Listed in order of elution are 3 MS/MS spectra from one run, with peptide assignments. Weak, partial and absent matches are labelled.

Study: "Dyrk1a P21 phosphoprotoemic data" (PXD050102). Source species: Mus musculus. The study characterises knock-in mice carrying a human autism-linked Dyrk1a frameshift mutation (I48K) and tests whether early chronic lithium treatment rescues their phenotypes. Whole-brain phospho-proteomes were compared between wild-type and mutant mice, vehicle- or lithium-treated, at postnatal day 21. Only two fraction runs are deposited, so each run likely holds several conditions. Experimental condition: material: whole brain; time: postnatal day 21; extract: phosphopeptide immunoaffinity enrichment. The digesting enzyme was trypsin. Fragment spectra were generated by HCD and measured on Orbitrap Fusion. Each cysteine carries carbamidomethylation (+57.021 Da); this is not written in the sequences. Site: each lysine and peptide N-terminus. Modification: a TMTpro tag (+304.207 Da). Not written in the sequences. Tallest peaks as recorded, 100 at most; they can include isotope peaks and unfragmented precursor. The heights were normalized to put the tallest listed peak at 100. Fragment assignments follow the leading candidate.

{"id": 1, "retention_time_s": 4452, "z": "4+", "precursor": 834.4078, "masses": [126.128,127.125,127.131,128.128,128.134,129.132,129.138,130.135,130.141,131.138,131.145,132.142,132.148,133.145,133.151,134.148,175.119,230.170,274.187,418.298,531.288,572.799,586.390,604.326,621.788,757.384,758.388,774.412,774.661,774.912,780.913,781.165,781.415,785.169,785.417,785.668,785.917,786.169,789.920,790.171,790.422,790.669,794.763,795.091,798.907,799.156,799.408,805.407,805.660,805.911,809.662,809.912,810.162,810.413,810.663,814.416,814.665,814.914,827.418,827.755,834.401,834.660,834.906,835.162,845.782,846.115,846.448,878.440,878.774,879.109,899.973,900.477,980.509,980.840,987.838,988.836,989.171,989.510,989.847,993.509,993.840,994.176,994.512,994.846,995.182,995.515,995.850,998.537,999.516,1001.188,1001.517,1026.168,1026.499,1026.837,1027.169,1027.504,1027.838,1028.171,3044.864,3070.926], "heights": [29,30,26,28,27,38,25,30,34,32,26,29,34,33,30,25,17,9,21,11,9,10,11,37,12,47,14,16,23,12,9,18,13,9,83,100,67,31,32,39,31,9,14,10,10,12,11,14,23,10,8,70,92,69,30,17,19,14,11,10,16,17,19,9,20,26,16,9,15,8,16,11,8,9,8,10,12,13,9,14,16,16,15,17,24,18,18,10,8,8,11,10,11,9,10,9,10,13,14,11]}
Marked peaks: 175.119 y1, 274.187 y2, 531.288 y4, 757.384 y6, 878.440 y20(3+), 621.788 b8(2+), 899.973 y13-H3PO4(2+), 604.326 b3-H3PO4, 572.799 b8-H3PO4(2+), 809.912 precursor-H3PO4(4+), 834.401 precursor(4+), 126.128 reporter, 127.125 reporter, 127.131 reporter, 128.128 reporter, 128.134 reporter, 129.132 reporter, 129.138 reporter, 130.135 reporter, 130.141 reporter, 131.138 reporter, 131.145 reporter, 132.142 reporter, 132.148 reporter, 133.145 reporter, 133.151 reporter, 134.148 reporter, 758.388 y6 13C, 810.162 precursor-H3PO4(4+) 13C, 810.413 precursor-H3PO4(4+) 13C2, 810.663 precursor-H3PO4(4+) 13C3, 834.660 precursor(4+) 13C, 834.906 precursor(4+) 13C2, 835.162 precursor(4+) 13C3, 878.774 y20(3+) 13C, 879.109 y20(3+) 13C2, 900.477 y13-H3PO4(2+) 13C
Call: ETS[Phospho]PTRGEPVPAWEGKS[Phospho]PEQEVR (leaning, 80%); or ET[Phospho]SPTRGEPVPAWEGKS[Phospho]PEQEVR (doubtful, 15%)
Same sequence; the site is what is uncertain.

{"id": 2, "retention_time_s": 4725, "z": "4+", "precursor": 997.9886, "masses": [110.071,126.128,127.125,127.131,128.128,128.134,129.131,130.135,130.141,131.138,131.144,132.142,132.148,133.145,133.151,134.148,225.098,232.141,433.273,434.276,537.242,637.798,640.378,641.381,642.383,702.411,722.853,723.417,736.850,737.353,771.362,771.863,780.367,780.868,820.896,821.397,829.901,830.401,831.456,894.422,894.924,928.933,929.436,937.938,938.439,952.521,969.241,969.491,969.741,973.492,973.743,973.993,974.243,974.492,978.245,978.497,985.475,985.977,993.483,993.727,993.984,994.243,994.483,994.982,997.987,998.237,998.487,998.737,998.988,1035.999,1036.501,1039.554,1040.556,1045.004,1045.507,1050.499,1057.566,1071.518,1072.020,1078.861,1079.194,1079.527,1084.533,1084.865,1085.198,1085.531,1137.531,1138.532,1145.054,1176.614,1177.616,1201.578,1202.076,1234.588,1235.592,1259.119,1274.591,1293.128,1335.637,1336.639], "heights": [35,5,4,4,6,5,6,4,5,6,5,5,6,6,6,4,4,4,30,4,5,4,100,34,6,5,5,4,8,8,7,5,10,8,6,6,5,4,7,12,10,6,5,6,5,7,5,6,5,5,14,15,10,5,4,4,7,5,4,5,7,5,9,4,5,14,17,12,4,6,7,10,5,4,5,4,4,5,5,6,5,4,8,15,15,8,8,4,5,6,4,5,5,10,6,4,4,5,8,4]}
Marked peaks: 232.141 y2, 640.378 y6, 993.483 y9, 1050.499 y10, 1137.531 y11, 1274.591 y12, 637.798 y12(2+), 433.273 b1, 702.411 b4, 831.456 b5, 1234.588 b10, 1335.637 b11, 736.850 b12(2+), 780.367 b13(2+), 829.901 b14(2+), 894.422 b15(2+), 937.938 b16(2+), 994.483 b17(2+), 1045.004 b18(2+), 1201.578 b21(2+), 723.417 y7-H3PO4, 952.521 y10-H3PO4, 1039.554 y11-H3PO4, 1176.614 y12-H3PO4, 771.362 b13-H2O(2+), 820.896 b14-H2O(2+), 928.933 b16-H2O(2+), 985.475 b17-H2O(2+), 1035.999 b18-H2O(2+), 1071.518 b19-H2O(2+), 973.492 precursor-H3PO4(4+), 993.727 precursor-NH3(4+), 997.987 precursor(4+), 225.098 HS internal, 110.071 imm H, 126.128 reporter, 127.125 reporter, 127.131 reporter, 128.128 reporter, 128.134 reporter, 129.131 reporter, 130.135 reporter, 130.141 reporter, 131.138 reporter, 131.144 reporter, 132.142 reporter, 132.148 reporter, 133.145 reporter, 133.151 reporter, 134.148 reporter, 434.276 b1 13C, 641.381 y6 13C, 642.383 y6 13C2, 737.353 b12(2+) 13C, 771.863 b13-H2O(2+) 13C, 780.868 b13(2+) 13C, 821.397 b14-H2O(2+) 13C, 830.401 b14(2+) 13C, 894.924 b15(2+) 13C, 929.436 b16-H2O(2+) 13C, 938.439 b16(2+) 13C, 973.743 precursor-H3PO4(4+) 13C, 973.993 precursor-H3PO4(4+) 13C2, 974.243 precursor-H3PO4(4+) 13C3, 985.977 b17-H2O(2+) 13C, 993.984 precursor-NH3(4+) 13C, 994.243 precursor-NH3(4+) 13C2, 994.982 b17(2+) 13C, 998.237 precursor(4+) 13C, 998.487 precursor(4+) 13C2, 998.737 precursor(4+) 13C3, 1036.501 b18-H2O(2+) 13C, 1040.556 y11-H3PO4 13C, 1045.507 b18(2+) 13C, 1072.020 b19-H2O(2+) 13C, 1138.532 y11 13C, 1177.616 y12-H3PO4 13C, 1202.076 b21(2+) 13C, 1235.592 b10 13C, 1336.639 b11 13C
Call: QPTAEGSGSDTHSVESLTAQNLSLHSGTAT[Phospho]PPLTGR (confident, 98%)

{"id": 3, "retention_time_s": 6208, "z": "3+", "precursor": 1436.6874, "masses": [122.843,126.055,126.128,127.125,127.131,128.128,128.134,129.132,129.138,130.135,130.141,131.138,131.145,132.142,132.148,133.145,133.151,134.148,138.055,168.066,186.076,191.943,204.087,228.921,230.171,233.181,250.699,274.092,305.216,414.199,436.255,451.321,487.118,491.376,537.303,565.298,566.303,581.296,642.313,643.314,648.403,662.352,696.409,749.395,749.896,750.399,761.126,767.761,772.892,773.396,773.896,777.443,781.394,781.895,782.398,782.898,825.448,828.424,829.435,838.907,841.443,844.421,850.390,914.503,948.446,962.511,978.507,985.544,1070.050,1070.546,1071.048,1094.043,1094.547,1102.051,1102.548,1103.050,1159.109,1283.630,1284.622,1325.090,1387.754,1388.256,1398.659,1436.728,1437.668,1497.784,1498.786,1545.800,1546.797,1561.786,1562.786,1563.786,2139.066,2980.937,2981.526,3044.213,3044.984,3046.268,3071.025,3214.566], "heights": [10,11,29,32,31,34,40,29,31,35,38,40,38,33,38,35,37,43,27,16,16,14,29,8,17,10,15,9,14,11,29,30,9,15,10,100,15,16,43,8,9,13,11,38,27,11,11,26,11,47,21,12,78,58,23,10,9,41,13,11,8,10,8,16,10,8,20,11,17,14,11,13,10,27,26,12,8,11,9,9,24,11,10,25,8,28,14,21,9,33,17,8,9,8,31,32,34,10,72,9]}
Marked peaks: 451.321 y1, 841.443 y5, 978.507 y6, 1561.786 y13, 781.394 y13(2+), 838.907 y14(2+), 1102.051 y19(2+), 436.255 b1, 565.298 b2, 662.352 b3, 648.403 y4-CH4SO, 777.443 y5-CH4SO, 914.503 y6-CH4SO, 985.544 y7-CH4SO, 1497.784 y13-CH4SO, 749.395 y13-CH4SO(2+), 1070.050 y19-CH4SO(2+), 828.424 b5-H3PO4, 1283.630 b9-H3PO4, 537.303 a2, 414.199 PSTQ internal, 642.313 PSTQLD internal, 305.216 tag ion, 126.128 reporter, 127.125 reporter, 127.131 reporter, 128.128 reporter, 128.134 reporter, 129.132 reporter, 129.138 reporter, 130.135 reporter, 130.141 reporter, 131.138 reporter, 131.145 reporter, 132.142 reporter, 132.148 reporter, 133.145 reporter, 133.151 reporter, 134.148 reporter, 566.303 b2 13C, 643.314 PSTQLD internal 13C, 749.896 y13-CH4SO(2+) 13C, 750.399 y13-CH4SO(2+) 13C2, 781.895 y13(2+) 13C, 782.398 y13(2+) 13C2, 782.898 y13(2+) 13C3, 829.435 b5-H3PO4 13C, 1070.546 y19-CH4SO(2+) 13C, 1071.048 y19-CH4SO(2+) 13C2, 1102.548 y19(2+) 13C, 1103.050 y19(2+) 13C2, 1498.786 y13-CH4SO 13C, 1562.786 y13 13C, 1563.786 y13 13C2
Call: MEPPS[Phospho]PTQEGGPSQNALPSTQLDPGGGLMAHEGGM[Oxidation]K (fairly confident, 90%)